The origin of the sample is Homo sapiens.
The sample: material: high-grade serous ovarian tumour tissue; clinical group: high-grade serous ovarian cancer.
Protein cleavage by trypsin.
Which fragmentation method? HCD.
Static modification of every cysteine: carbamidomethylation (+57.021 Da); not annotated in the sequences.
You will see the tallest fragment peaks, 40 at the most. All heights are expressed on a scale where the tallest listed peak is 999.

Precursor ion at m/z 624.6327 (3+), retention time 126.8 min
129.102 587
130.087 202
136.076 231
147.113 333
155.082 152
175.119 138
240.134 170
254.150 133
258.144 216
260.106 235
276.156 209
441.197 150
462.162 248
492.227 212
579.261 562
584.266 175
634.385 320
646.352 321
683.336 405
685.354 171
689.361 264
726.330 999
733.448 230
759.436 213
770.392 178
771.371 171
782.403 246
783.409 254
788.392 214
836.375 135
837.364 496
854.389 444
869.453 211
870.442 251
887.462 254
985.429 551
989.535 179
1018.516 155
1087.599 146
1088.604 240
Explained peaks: 129.102 is y1-H2O, 130.087 is y1-NH3, 147.113 is y1, 155.082 is int(PG), 240.134 is b2-NH3, 254.150 is int(PGV), 258.144 is y2-H2O, 260.106 is int(MQ), 276.156 is y2, 492.227 is y4, 579.261 is y5, 726.330 is y6, 771.371 is b7-NH3, 788.392 is b7, 836.375 is y7-H2O, 837.364 is y7-NH3, 854.389 is y7, 869.453 is b8-H2O, 870.442 is b8-NH3, 887.462 is b8, 985.429 is y8
Match: QKFETPGVMQFSSEEK (prob. 0.99)
Modified residues: none
Precursor mass error: -0.5 ppm
Share of listed intensity explained: 61%
Species: Homo sapiens
Neutral mass: 1870.876 Da